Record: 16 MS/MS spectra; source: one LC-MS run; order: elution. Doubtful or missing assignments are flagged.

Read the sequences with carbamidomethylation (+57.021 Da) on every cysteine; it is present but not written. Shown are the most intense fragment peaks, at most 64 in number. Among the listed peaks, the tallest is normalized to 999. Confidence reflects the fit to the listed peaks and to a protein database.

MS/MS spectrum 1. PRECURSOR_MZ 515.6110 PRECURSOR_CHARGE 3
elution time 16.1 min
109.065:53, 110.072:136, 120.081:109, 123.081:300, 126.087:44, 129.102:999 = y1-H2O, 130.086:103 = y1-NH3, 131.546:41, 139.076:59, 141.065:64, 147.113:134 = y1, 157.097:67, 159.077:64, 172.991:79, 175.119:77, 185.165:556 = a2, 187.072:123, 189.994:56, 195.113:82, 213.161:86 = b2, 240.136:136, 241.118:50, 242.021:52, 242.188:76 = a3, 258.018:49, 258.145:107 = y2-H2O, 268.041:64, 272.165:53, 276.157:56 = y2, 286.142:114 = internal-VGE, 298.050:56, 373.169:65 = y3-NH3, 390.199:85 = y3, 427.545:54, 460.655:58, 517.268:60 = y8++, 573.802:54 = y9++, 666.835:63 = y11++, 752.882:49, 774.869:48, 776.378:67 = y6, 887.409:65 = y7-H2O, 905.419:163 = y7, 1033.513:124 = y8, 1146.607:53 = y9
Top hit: LVGEIKEEEKNEK [99%]
PTMs: none
Formula: C66H113N17O25
Monoisotopic mass: 1543.8094 Da
Error: +1.2 ppm

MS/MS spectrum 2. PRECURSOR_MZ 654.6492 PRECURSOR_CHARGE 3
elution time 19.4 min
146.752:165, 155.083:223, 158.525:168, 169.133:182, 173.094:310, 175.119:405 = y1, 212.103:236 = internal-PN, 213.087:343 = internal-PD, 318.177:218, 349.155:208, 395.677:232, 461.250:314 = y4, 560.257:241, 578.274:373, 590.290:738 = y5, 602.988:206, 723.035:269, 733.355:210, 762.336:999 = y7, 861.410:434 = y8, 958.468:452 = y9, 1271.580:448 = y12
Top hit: LPNQTHPDTPVGDESQAR [90%]
PTMs: none
Formula: C81H128N26O31
Monoisotopic mass: 1960.9239 Da
Error: +1.0 ppm

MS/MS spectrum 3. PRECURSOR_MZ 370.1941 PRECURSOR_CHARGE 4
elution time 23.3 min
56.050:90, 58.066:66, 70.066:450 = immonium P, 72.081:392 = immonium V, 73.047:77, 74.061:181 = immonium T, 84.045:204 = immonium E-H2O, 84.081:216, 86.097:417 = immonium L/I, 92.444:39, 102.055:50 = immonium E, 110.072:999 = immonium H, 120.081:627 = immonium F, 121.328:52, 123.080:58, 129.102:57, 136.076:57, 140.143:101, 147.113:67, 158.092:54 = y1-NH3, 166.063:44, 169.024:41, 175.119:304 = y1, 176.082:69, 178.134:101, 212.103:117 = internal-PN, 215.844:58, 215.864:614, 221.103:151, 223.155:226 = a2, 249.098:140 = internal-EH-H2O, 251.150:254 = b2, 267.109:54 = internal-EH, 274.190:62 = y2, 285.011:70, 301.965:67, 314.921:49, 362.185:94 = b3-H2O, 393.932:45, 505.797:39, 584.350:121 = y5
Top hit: HLETFEHPNVVR [90%]
PTMs: none
Formula: C66H100N20O19
Monoisotopic mass: 1476.7474 Da
Error: -0.0 ppm

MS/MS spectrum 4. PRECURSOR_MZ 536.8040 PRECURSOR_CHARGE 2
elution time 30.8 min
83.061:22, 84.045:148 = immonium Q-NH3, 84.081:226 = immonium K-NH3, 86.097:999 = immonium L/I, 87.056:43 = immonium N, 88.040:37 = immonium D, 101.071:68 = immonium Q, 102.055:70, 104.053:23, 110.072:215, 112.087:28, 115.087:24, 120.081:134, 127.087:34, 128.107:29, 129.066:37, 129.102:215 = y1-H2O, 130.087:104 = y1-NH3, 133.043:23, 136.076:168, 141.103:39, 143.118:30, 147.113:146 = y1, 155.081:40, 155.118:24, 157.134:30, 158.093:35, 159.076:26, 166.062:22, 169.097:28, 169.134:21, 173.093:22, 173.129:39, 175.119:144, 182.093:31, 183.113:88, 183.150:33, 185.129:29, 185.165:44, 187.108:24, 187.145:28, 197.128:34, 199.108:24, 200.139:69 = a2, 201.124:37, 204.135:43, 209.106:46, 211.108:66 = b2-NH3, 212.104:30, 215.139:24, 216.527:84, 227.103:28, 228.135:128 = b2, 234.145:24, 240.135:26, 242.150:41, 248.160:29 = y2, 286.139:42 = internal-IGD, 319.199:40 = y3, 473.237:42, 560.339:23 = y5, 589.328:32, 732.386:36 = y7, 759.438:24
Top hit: LNIGDLQATK [99%]
PTMs: none
Formula: C46H81N13O16
Monoisotopic mass: 1071.5924 Da
Error: +1.0 ppm

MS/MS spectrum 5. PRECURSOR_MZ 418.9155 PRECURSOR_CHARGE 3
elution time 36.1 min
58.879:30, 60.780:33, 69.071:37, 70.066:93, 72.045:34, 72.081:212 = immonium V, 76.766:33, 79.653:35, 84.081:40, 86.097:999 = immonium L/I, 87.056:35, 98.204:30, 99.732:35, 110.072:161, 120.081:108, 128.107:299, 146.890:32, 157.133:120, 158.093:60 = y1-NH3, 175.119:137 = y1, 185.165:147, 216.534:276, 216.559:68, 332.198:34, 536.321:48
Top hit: AALQRQLEAVR [60%]

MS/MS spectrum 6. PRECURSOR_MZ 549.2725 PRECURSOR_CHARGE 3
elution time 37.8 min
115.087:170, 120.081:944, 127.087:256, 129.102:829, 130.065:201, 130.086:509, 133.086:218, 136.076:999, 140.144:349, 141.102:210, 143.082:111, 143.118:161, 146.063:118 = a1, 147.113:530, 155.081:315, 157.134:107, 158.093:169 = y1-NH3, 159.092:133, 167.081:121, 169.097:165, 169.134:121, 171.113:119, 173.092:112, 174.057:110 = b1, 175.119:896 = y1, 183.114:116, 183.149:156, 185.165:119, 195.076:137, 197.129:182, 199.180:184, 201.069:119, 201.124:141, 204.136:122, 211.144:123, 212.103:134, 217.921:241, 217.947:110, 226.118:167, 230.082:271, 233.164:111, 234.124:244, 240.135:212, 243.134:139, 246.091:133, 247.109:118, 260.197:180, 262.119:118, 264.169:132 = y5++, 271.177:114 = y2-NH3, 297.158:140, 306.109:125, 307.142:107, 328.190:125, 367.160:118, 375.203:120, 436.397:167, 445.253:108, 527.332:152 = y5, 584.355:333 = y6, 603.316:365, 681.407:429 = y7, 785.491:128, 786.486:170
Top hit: [Acetyl]-MEPGPDGPAAPGPAAIR [90%]
PTMs: acetylation on the N-terminus
Formula: C71H112N20O23S
Monoisotopic mass: 1644.7930 Da
Error: +1.6 ppm

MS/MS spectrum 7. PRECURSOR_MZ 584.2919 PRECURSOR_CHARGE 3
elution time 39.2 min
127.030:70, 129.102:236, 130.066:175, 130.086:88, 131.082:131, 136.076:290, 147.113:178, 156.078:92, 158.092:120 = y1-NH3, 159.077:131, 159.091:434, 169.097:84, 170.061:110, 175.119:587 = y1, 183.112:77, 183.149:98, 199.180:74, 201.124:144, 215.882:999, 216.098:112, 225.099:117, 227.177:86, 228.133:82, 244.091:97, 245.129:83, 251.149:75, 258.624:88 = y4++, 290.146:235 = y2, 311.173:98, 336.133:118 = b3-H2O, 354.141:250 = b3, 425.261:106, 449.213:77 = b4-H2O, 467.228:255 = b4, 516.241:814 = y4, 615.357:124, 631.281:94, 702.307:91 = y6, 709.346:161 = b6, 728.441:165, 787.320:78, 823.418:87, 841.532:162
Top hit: ESHLIELNIADPEDR [99%]
PTMs: none
Formula: C74H119N21O28
Monoisotopic mass: 1749.8533 Da
Error: +0.3 ppm

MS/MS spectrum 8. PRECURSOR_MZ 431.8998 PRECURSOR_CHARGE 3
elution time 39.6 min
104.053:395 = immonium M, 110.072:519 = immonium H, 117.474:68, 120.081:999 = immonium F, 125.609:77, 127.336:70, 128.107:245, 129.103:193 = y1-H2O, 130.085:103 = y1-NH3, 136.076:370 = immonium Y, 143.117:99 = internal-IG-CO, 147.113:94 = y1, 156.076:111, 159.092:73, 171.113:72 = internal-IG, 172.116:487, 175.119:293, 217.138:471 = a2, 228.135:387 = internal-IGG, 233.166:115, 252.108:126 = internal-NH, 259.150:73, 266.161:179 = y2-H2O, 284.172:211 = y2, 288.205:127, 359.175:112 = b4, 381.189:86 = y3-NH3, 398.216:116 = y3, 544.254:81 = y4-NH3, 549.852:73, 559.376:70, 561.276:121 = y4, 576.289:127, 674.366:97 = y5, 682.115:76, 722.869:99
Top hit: MIGGLFIYNHK selected as M+1 [90%]
PTMs: none
Formula: C61H93N15O14S
Monoisotopic mass: 1291.6747 Da

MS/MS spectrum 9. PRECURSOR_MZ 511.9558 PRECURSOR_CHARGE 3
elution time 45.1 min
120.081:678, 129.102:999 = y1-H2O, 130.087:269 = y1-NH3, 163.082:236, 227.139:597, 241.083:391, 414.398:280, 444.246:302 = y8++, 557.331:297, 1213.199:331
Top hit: KLLYELSNPEISK [60%]

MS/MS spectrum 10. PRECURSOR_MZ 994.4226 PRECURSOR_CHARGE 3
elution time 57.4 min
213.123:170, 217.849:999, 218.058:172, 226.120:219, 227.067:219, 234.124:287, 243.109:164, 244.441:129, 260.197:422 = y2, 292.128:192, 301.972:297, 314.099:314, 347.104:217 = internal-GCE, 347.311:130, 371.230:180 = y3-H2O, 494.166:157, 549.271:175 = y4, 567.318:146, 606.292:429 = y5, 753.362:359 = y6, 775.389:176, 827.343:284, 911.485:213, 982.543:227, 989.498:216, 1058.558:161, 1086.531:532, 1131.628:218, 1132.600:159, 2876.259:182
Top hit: [Acetyl]-MEDSMDM[Oxidation]DM[Oxidation]SPLRPQNYLFGCELK [10%] or [Acetyl]-MEDSM[Oxidation]DM[Oxidation]DMSPLRPQNYLFGCELK [10%] or [Acetyl]-MEDSM[Oxidation]DMDM[Oxidation]SPLRPQNYLFGCELK [10%] or [Acetyl]-M[Oxidation]EDSM[Oxidation]DMDMSPLRPQNYLFGCELK [10%]
The site of the modification is ambiguous.

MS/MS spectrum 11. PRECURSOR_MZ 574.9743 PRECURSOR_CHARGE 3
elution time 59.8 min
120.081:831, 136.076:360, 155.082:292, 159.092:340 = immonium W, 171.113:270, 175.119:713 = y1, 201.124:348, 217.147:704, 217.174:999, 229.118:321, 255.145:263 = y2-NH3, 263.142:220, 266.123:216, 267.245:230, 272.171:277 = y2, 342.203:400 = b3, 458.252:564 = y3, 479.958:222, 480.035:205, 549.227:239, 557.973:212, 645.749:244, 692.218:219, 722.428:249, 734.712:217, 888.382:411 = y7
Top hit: ILDIIGLPGEEDWPR [90%]
PTMs: none
Formula: C79H123N19O24
Monoisotopic mass: 1721.8988 Da
Error: +1.3 ppm

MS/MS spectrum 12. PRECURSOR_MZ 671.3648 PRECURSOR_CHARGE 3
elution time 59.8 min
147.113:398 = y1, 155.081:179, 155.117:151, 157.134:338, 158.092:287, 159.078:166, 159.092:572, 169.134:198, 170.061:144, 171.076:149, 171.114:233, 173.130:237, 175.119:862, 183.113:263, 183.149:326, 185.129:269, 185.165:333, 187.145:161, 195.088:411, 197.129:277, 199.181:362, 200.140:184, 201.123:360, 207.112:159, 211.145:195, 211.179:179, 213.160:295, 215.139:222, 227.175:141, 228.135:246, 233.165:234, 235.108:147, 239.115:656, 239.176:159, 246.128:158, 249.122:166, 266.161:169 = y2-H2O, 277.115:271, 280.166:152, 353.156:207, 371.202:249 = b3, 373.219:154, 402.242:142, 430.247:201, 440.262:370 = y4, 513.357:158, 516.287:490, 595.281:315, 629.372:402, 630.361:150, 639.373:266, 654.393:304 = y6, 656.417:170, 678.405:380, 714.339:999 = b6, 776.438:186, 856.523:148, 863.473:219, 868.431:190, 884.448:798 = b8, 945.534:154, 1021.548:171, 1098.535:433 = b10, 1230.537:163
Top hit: RVDVEDLGVDFLTIVGHK [90%]
PTMs: none
Formula: C90H146N24O28
Monoisotopic mass: 2011.0738 Da
Error: -0.6 ppm

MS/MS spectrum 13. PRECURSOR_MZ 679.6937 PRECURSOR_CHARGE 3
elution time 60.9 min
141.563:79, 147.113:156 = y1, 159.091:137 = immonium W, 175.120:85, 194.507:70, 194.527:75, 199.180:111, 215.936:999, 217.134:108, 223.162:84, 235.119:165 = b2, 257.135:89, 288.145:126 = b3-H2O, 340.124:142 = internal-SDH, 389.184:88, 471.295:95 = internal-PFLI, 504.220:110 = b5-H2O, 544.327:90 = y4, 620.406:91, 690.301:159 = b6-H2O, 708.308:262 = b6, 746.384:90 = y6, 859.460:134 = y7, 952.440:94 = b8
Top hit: HPASEWPFLIISDHFLK [90%]
PTMs: none
Formula: C99H141N23O24
Monoisotopic mass: 2036.0520 Da
Error: +3.6 ppm

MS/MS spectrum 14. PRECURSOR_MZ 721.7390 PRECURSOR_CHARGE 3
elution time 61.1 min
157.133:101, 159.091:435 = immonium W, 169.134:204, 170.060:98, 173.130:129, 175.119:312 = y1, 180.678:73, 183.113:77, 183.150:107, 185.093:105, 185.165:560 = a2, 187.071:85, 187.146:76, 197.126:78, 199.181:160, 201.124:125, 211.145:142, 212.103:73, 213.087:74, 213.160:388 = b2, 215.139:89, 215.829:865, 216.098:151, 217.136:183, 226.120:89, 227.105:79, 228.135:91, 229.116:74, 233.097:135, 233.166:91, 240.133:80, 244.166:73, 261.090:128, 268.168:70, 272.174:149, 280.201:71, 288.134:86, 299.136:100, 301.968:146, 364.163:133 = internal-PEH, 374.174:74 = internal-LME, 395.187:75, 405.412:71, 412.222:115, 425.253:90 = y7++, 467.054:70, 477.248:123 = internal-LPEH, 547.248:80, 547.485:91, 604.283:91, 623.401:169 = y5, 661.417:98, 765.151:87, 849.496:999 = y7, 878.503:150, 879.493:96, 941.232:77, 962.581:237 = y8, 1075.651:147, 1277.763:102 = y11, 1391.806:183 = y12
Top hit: VLMEWINTTLLPEHIVVR [90%]
PTMs: none
Formula: C100H163N25O26S
Monoisotopic mass: 2162.1922 Da
Error: +1.4 ppm

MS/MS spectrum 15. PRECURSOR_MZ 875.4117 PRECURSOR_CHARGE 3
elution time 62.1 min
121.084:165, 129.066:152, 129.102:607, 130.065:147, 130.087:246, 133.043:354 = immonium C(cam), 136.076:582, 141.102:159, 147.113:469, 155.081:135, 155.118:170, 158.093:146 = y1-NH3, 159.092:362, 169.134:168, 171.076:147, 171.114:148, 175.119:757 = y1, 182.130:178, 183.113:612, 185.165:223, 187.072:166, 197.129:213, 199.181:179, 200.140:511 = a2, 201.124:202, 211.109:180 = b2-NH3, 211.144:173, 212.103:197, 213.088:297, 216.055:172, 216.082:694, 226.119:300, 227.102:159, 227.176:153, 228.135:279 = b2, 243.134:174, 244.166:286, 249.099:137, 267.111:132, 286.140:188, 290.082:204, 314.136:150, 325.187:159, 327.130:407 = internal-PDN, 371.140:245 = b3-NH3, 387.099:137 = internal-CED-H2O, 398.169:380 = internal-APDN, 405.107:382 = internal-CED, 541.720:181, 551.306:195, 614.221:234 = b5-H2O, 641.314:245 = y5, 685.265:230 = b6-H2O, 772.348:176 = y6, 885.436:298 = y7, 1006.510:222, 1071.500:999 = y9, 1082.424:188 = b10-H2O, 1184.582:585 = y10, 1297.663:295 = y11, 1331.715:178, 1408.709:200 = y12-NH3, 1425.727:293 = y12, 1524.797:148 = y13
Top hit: QVCEDAPDNAVQLLGELMNQSHR [90%]
PTMs: only the fixed ones
Formula: C107H174N34O39S2
Monoisotopic mass: 2623.2119 Da
Error: +0.5 ppm

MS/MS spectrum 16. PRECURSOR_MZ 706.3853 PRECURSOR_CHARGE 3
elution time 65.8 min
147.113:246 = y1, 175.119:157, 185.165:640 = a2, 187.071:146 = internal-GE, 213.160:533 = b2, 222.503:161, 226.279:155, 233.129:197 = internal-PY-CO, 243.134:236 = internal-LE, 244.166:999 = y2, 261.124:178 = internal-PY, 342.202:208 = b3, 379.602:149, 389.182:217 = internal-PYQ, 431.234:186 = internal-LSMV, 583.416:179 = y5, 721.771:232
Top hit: VLEMPYQGGELSMVILLPK [90%]
PTMs: none
Formula: C97H161N21O27S2
Monoisotopic mass: 2116.1312 Da
Error: +1.3 ppm

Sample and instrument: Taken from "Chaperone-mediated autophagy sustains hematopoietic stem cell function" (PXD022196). Sample source (organism): Mus musculus. Sorted LSK cells (500,000) were lysed in RIPA buffer and separated by SDS-PAGE (GeLC-MS). Gel bands were reduced, alkylated and trypsin digested, then analysed by nano-UHPLC-MS/MS on a Q Exactive HF in positive ion mode. The protein sample was treated with trypsin for digestion.